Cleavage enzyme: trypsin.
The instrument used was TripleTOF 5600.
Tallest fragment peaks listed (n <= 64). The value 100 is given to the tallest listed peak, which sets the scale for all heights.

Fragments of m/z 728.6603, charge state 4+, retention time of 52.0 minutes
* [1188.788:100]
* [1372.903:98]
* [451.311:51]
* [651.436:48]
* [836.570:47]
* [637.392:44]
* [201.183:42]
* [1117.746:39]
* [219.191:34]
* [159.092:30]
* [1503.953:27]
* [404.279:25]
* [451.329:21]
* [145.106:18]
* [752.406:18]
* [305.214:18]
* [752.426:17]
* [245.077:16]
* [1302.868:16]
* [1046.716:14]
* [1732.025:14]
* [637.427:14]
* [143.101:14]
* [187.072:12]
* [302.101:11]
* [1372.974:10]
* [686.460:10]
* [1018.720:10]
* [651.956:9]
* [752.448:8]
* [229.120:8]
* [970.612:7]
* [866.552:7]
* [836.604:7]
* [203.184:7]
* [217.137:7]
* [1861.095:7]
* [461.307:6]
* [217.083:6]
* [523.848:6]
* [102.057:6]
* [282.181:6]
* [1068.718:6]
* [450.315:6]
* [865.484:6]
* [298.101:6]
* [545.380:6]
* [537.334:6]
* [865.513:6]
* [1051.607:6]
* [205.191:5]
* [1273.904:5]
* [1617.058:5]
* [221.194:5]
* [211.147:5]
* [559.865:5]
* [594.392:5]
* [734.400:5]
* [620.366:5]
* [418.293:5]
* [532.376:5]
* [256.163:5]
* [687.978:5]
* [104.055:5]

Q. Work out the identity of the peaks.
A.
mz,ion
104.055,imm M
159.092,imm W
187.072,EG internal
245.077,DE internal
256.163,LAA internal
282.181,PLA internal
404.279,b1
451.311,y1
537.334,PLAALA internal
620.366,y2-NH3
637.392,y2
651.436,b7++
734.400,y3-H2O
752.426,y3
836.570,b2
865.513,y4
866.552,b11++
1018.720,a4
1046.716,b4
1117.746,b5
1188.788,b6
1372.903,b8
1503.953,b9
1617.058,b10
1732.025,b11
1861.095,b12

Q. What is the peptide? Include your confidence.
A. [+304.2054]-VK[+304.2054]PLAALAMIDEGELDWK[+304.2054] (confident, 99%)

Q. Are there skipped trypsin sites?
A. No missed sites.

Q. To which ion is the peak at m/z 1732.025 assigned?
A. Peak at m/z 1732.025, assigned b11: the first 11 residues (VKPLAALAMID), charge 1+.

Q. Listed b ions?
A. b1, b2, b4, b5, b6, b7, b8, b9, b10, b11 and b12.

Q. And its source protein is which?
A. inorganic diphosphatase (Ahy_A10g050902, A0A445BAT5), residues 195 to 212 (shared; other genes: 3).